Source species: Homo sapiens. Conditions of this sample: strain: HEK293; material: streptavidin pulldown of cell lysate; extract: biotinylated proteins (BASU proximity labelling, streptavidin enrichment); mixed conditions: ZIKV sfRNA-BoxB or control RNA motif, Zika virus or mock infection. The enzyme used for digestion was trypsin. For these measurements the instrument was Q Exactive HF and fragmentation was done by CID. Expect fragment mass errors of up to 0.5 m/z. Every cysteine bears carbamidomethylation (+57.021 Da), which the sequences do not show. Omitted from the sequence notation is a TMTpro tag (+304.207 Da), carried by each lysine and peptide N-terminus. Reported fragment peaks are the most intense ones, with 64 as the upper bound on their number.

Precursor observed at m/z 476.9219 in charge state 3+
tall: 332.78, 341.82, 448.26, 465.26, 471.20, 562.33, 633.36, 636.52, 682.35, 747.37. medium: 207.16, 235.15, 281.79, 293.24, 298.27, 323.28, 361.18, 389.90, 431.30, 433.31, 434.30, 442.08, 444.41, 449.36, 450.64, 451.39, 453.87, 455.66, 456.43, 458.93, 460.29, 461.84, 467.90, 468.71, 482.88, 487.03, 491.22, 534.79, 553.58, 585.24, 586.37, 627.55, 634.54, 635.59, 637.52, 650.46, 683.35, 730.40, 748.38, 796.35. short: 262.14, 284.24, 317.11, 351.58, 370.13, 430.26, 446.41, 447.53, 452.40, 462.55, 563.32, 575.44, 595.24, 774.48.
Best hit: EQANPHSVSR
Posterior probability: 0.99
Close rivals: nothing close
Modified residues: only the fixed ones
Formula: C53[13C]7H98N18[15N]2O20
Calculated mass: 1427.7442 Da
Precursor mass error: -0.2 ppm
Protein's organism: Homo sapiens
Observed mass: 1427.744 Da
Order taken from the database: S9-R10
What each peak is:
262.14  y2
293.24  y5^2
332.78  y9^3 or y6-H2O^2
341.82  y6^2
361.18  y3
430.26  y4-H2O
431.30  y4-NH3
434.30  b1
448.26  y4
449.36  y4 M+1
471.20  precursor-H2O^3
491.22  b6^2
534.79  b7^2
562.33  b2
563.32  b2 M+1
585.24  y5
586.37  y5 M+1
633.36  b3
634.54  b3 M+1
682.35  y6
683.35  y6 M+1
730.40  b4-NH3
747.37  b4
748.38  b4 M+1
796.35  y7